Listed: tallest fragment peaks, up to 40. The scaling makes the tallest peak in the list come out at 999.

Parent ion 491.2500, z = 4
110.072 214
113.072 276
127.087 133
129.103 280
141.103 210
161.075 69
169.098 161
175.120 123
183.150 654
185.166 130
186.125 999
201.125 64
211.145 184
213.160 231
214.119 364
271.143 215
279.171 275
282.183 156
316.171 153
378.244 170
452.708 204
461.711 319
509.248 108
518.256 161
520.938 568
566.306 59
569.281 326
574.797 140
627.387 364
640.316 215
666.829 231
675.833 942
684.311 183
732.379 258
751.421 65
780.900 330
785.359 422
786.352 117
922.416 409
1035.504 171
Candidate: NVGMPIAMLLHTDGAHER, 99%
Modified residues: none
Elemental formula: C83H136N26O25S2
Calculated mass: 1960.9611 Da
Share of listed intensity explained: 76%
From protein: Bifunctional methylenetetrahydrofolate dehydrogenase/cyclohydrolase, mitochondrial (MTHFD2, P13995)
Protein's organism: Homo sapiens
Order taken from the database: N1-V2, G14-E17
Explained peaks:
- y1, 175.120
- y5, 569.281
- y6, 684.311
- y7, 785.359
- y8, 922.416
- y8++, 461.711
- y9, 1035.504
- y9++, 518.256
- y10++, 574.797
- y11++, 640.316
- y12++, 675.833
- y13++, 732.379
- y14++, 780.900
- y14+++, 520.938
- b2, 214.119
- b3, 271.143
- y8-H2O++, 452.708
- y9-H2O++, 509.248
- y12-H2O++, 666.829
- a2, 186.125
- int. PI-CO, 183.150
- int. PI, 211.145
- int. PIA, 282.183
- int. IAM, 316.171
- immonium H, 110.072

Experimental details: Sampled organism(s): Homo sapiens. Enzyme: trypsin. Peptide fragmentation: HCD.